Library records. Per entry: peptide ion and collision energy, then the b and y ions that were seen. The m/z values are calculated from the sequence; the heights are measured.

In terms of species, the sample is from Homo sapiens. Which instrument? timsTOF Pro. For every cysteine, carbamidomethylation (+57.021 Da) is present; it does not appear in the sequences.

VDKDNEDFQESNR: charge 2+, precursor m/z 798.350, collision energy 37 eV
376.194	473	y(3)
458.225	569	b(4)
505.237	988	y(4)
572.267	532	b(5)
633.295	440	y(5)
701.310	467	b(6)
780.363	999	y(6)
816.337	290	b(7)
895.390	365	y(7)
1024.433	220	y(8)
1138.476	365	y(9)
1220.507	354	b(10)
1253.503	338	y(10)
1421.582	317	b(12)

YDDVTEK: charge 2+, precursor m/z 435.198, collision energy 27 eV
276.155	694	y(2)
377.203	999	y(3)
394.124	503	b(3)
476.271	772	y(4)
591.298	439	y(5)
706.325	914	y(6)

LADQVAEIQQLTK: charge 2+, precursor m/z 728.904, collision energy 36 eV
248.160	113	y(2)
300.155	157	b(3)
361.245	226	y(3)
428.214	243	b(4)
489.303	602	y(4)
527.282	400	b(5)
617.362	958	y(5)
727.362	298	b(7)
730.446	999	y(6)
840.446	161	b(8)
859.488	164	y(7)
930.525	914	y(8)
968.505	192	b(9)
1029.594	342	y(9)
1096.563	212	b(10)
1157.652	68	y(10)
1209.647	192	b(11)
1272.679	520	y(11)
1310.695	82	b(12)
1343.717	150	y(12)

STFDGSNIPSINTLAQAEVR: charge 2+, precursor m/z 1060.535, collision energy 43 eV
403.230	677	y(3)
595.236	598	b(6)
602.326	496	y(5)
709.279	716	b(7)
822.363	755	b(8)
887.495	763	y(8)
1119.532	519	b(11)
1201.654	700	y(11)
1298.706	999	y(12)
1518.743	393	b(15)